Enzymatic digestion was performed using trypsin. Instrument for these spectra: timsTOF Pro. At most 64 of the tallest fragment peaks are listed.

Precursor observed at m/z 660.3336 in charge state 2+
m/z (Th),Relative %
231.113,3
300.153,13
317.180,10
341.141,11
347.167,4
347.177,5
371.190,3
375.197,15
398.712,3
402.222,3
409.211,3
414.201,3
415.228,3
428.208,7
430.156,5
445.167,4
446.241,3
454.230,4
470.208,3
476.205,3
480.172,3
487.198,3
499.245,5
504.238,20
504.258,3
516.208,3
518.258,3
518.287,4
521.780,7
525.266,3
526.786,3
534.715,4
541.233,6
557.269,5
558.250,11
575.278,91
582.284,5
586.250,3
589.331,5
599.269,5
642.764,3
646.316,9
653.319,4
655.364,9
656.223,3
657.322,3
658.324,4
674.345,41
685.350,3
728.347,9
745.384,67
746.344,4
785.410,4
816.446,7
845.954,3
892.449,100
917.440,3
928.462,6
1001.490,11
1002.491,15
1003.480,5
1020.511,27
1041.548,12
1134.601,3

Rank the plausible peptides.
DALQFAVAENNK
Estimated probability: 99%
Also possible: none in contention

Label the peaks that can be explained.
300.153  b(3)+
347.167  int QFA
371.190  int AVAE
375.197  y(3)+
428.208  b(4)+
446.241  int QFAV
504.238  y(4)+
557.269  b(5)-H2O+
558.250  b(5)-NH3+
575.278  b(5)+
646.316  b(6)+
657.322  y(6)-NH3+
674.345  y(6)+
745.384  b(7)+
892.449  y(8)+
1002.491  y(9)-H2O+
1003.480  y(9)-NH3+
1020.511  y(9)+

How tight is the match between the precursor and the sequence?
The expected m/z is 660.3331, making the error +0.7 ppm.

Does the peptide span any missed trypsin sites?
Zero missed sites.

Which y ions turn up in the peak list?
y3, y4, y6, y8 and y9.

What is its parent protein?
Cystatin-like (LOC115201725, A0A674EP68, Salmo trutta), residues 40 to 51.